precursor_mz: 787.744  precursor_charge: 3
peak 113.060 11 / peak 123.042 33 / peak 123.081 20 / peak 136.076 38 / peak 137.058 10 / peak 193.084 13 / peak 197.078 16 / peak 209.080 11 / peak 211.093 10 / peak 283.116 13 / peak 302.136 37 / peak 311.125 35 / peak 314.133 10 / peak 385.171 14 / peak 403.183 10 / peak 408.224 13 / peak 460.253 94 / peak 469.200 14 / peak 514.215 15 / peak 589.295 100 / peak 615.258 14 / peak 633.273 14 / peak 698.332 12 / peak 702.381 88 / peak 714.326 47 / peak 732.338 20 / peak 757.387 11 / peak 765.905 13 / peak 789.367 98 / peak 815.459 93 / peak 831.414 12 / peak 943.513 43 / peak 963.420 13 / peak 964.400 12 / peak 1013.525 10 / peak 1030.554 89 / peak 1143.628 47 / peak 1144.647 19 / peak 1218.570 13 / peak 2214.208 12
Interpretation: SDVTETVVTGTQLSQLIEGLDR (confidence 99%)
Modifications: none
Molecular formula: C99H169N27O39
Share of listed intensity explained: 65%
Cleavages seen: 12 of 21
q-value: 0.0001
Taxon: Rattus norvegicus
Fragment matches: {"b3": 302.136, "b4-18": 385.171, "b4": 403.183, "y4": 460.253, "b5-18": 514.215, "y5": 589.295, "b6-18": 615.258, "b6": 633.273, "y6": 702.381, "b7-18": 714.326, "b7": 732.338, "y14-17^2": 757.387, "y14^2": 765.905, "y7": 815.459, "b8": 831.414, "y8": 943.513, "y9-17": 1013.525, "y9": 1030.554, "y10": 1143.628, "b12": 1218.570}

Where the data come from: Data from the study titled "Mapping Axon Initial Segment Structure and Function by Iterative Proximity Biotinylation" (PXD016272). Taxon: Rattus norvegicus. Conditions of this sample: strain: Sprague-Dawley; material: primary hippocampal neurons; extract: streptavidin pull-down of biotinylated proteins. Digestion of the proteins employed trypsin. MS2 fragmentation method: HCD.